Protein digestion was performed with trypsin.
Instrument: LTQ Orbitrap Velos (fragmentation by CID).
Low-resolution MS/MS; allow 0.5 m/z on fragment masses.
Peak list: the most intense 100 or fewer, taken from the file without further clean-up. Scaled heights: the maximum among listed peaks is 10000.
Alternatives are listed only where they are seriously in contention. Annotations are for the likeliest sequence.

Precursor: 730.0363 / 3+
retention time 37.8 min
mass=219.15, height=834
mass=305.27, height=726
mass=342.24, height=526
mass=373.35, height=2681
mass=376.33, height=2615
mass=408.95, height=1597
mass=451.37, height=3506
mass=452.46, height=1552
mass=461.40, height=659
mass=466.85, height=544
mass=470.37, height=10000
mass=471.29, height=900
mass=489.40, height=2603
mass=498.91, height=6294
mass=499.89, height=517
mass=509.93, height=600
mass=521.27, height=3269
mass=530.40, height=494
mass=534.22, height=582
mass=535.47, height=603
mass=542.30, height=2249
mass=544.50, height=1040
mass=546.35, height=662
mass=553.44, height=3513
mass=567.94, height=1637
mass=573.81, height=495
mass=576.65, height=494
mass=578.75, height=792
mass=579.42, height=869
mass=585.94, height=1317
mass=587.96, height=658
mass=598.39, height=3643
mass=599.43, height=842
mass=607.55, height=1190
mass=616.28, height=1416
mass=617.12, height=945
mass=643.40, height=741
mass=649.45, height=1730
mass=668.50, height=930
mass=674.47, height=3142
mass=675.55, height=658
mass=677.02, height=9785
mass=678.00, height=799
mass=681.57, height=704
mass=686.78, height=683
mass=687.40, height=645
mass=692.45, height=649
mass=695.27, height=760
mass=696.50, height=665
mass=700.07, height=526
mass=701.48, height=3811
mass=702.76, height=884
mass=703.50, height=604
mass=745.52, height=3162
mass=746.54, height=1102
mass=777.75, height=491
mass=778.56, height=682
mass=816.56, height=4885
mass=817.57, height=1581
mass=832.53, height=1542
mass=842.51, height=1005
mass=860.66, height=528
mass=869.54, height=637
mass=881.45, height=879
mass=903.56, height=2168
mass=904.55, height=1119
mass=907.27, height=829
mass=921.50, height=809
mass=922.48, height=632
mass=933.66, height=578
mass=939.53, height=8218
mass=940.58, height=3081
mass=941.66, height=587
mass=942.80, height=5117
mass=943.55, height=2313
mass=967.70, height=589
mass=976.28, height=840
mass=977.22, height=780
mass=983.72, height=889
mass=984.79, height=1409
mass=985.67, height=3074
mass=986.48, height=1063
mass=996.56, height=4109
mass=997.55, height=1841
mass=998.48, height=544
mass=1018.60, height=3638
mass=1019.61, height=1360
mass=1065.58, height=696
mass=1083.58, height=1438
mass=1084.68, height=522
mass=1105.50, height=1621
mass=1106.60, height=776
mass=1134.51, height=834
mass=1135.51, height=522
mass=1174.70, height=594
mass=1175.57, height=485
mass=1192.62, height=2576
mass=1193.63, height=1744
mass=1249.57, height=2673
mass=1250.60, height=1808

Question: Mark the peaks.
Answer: b1+ at 376.33, b6++ at 408.95, y1+ at 451.37, a2+ at 461.40, y5++ at 470.37, b2+ at 489.40, y6++ at 498.91, b8++ at 509.93, y7++ at 542.30, b9-H2O++ at 544.50, b3+ at 546.35, b9++ at 553.44, y8++ at 585.94, b10-H2O++ at 587.96, y2+ at 598.39, y2+ iso1 at 599.43, y9++ at 643.40, b4+ at 674.47, b4+ iso1 at 675.55, y10++ at 686.78, b5+ at 745.52, b5+ iso1 at 746.54, b6+ at 816.56, b6+ iso1 at 817.57, y4+ at 842.51, b15++ at 869.54, b7+ at 903.56, b7+ iso1 at 904.55, y15++ at 907.27, y5-H2O+ at 921.50, y5+ at 939.53, y5+ iso1 at 940.58, y6+ at 996.56, y6+ iso1 at 997.55, b8+ at 1018.60, b8+ iso1 at 1019.61, y7-H2O+ at 1065.58, y7+ at 1083.58, y7+ iso1 at 1084.68, b9+ at 1105.50, b9+ iso1 at 1106.60, b10-H2O+ at 1174.70, b10-H2O+ iso1 at 1175.57, b10+ at 1192.62, b10+ iso1 at 1193.63, b11+ at 1249.57, b11+ iso1 at 1250.60

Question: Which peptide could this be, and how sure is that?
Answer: (itraq8)-ALGQAASDSSGPEDM(ox)K(itraq8) (near certain, 99%)

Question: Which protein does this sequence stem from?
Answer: Nodal modulator 1 (Nomo1, D3ZSA9, Rattus norvegicus), residues 1204 to 1219.

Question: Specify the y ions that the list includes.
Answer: y1, y2, y4, y5, y6, y7, y8, y9, y10 and y15.

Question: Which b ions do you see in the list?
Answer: b1, b2, b3, b4, b5, b6, b7, b8, b9, b10, b11 and b15.